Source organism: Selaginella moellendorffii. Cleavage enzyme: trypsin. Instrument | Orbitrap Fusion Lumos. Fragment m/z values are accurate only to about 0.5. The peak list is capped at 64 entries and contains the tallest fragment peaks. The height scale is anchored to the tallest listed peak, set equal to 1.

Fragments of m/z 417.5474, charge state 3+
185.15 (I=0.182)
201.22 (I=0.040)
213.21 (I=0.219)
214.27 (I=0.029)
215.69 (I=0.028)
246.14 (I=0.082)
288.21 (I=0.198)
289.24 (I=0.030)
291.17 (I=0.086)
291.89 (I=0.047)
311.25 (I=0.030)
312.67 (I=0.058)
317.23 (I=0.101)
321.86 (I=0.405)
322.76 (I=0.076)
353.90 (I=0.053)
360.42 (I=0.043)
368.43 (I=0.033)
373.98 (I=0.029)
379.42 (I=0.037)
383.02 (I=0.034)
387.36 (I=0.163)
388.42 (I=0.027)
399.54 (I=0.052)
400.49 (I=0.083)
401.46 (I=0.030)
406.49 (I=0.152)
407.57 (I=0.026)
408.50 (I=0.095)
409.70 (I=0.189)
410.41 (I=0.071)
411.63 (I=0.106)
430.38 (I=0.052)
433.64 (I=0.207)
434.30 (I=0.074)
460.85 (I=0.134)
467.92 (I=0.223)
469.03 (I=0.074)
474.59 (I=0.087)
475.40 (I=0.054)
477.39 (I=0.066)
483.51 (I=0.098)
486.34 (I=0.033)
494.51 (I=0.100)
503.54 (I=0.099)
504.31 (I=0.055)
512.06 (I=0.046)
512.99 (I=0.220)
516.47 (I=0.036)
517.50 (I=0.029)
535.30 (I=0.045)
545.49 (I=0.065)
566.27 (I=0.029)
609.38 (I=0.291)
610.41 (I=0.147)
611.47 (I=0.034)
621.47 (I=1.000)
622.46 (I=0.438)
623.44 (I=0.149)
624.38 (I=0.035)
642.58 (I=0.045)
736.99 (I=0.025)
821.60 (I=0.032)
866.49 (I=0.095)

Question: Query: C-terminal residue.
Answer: R, that is, arginine.

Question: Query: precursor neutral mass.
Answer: Take the m/z, subtract 1.00728, multiply what remains by 3, and you get 1249.620 Da.

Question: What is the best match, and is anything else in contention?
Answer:
#1 DGHWIPDLAAR [0.98]

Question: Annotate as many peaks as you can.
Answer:
246.14 → y2
317.23 → y3
321.86 → y6^2
430.38 → y4
467.92 → b8^2
494.51 → b9-18^2
503.54 → b9^2
609.38 → b5
610.41 → b5 isotope

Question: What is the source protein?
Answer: P-type Ca(2+) transporter (SELMODRAFT_267711, D8RSK1), residues 140 to 150 (other genes whose proteins hold it: 1).